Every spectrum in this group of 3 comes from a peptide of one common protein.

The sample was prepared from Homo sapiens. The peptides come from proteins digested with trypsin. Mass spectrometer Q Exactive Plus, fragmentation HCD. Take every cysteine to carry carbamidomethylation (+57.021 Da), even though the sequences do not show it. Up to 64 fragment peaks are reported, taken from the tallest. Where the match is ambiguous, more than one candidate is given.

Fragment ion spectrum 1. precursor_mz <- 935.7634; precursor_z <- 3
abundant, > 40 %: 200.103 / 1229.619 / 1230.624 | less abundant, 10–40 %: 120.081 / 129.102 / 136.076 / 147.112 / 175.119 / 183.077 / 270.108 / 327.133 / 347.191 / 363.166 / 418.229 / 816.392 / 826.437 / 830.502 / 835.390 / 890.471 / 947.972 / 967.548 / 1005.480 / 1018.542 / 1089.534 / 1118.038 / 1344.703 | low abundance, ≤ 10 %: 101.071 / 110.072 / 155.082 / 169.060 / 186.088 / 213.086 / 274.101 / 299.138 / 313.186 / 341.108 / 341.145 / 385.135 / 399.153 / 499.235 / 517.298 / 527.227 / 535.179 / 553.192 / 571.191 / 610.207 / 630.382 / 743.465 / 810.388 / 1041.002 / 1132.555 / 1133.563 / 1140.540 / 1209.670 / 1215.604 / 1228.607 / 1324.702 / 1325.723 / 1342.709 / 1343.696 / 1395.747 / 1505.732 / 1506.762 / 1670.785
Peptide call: EGDGPDGPADDGAGAQADLEHSLLVAAEK [99%]
Explained peaks: 101.071 Q immonium, 110.072 H immonium, 129.102 y1-H2O, 147.112 y1, 169.060 b2-H2O, 186.088 int. GAG, 200.103 int. AGA, 270.108 int. DGP, 274.101 a3, 341.108 b4-H2O, 341.145 int. DGPA, 347.191 y3, 385.135 int. DGPD, 399.153 int. PADD, 418.229 y4, 517.298 y5, 553.192 b6-H2O, 571.191 b6, 610.207 b7-H2O, 630.382 y6, 743.465 y7, 826.437 y16^2, 830.502 y8, 890.471 y18^2, 947.972 y19^2, 967.548 y9, 1005.480 y20^2, 1041.002 y21^2, 1089.534 y22^2, 1118.038 y23^2, 1209.670 y11, 1324.702 y12, 1395.747 y13, 1506.762 y14-NH3

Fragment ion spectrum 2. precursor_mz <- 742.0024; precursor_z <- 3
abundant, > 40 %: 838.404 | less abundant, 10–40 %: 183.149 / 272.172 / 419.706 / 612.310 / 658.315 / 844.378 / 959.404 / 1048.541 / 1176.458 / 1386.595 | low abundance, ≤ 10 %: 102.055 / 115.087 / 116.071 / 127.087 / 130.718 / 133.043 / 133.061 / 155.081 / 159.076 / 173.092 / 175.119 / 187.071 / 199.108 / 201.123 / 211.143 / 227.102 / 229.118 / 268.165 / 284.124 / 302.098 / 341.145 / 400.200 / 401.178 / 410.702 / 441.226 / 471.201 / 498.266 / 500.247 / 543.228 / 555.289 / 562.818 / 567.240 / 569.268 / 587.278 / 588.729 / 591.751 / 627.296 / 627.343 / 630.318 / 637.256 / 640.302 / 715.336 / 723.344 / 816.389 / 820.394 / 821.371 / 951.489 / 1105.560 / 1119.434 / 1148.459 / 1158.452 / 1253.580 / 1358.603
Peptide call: REDVSAGEDCGPLPEGGPEPR [99%]
Explained peaks: 102.055 E immonium, 127.087 int. GP-CO, 133.043 C(cam) immonium, 155.081 int. GP, 159.076 int. SA, 175.119 y1, 183.149 int. PL-CO, 187.071 int. GE, 199.108 int. PE-CO, 211.143 int. PL, 227.102 int. PE, 268.165 int. GPL, 272.172 y2, 284.124 int. PEG, 302.098 int. GED, 341.145 int. PEGG, 401.178 b3, 410.702 y8-H2O^2, 419.706 y8^2, 471.201 b9-H2O^2, 498.266 y4, 500.247 b4, 555.289 y5, 567.240 int. PEGGPE, 569.268 b5-H2O, 587.278 b5, 588.729 b11^2, 612.310 y6, 630.318 a6, 637.256 b12^2, 640.302 b6-H2O, 658.315 b6, 715.336 b7, 723.344 y7-H2O, 816.389 a8, 820.394 y8-H2O, 821.371 y8-NH3, 838.404 y8, 844.378 b8, 951.489 y9, 959.404 b9, 1048.541 y10, 1105.560 y11, 1119.434 b10, 1148.459 a11, 1158.452 b11-H2O, 1176.458 b11, 1358.603 a13, 1386.595 b13

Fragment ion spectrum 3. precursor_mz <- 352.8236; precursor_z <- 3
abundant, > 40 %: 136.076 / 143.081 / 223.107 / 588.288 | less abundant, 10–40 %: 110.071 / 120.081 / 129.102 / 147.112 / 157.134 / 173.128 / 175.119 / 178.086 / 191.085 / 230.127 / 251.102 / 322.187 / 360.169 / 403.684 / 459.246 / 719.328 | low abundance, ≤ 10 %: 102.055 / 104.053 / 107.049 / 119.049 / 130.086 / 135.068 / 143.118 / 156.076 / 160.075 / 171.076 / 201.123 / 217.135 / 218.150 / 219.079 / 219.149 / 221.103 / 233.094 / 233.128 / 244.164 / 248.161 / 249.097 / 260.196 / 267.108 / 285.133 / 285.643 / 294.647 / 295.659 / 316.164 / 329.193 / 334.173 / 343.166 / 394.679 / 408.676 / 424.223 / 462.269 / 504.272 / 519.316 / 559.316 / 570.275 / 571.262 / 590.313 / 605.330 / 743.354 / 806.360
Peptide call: SYSMEHFR [99%]
Explained peaks: 102.055 E immonium, 104.053 M immonium, 110.071 H immonium, 120.081 F immonium, 136.076 Y immonium, 175.119 y1, 191.085 int. SM-CO, 219.079 int. SM, 223.107 a2, 230.127 y3^2, 233.094 b2-H2O, 249.097 int. EH-H2O, 251.102 b2, 267.108 int. EH, 285.133 int. HF, 285.643 y4-H2O^2, 294.647 y4^2, 322.187 y2, 360.169 y5^2, 394.679 y6-H2O^2, 403.684 y6^2, 459.246 y3, 570.275 y4-H2O, 571.262 y4-NH3, 588.288 y4, 719.328 y5, 806.360 y6

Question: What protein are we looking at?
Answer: Pro-opiomelanocortin (POMC, P01189).

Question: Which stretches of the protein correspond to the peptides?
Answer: REDVSAGEDCGPLPEGGPEPR (104-124), SYSMEHFR (138-145), EGDGPDGPADDGAGAQADLEHSLLVAAEK (187-215).

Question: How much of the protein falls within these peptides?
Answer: Coverage = 58/267 residues = 22%.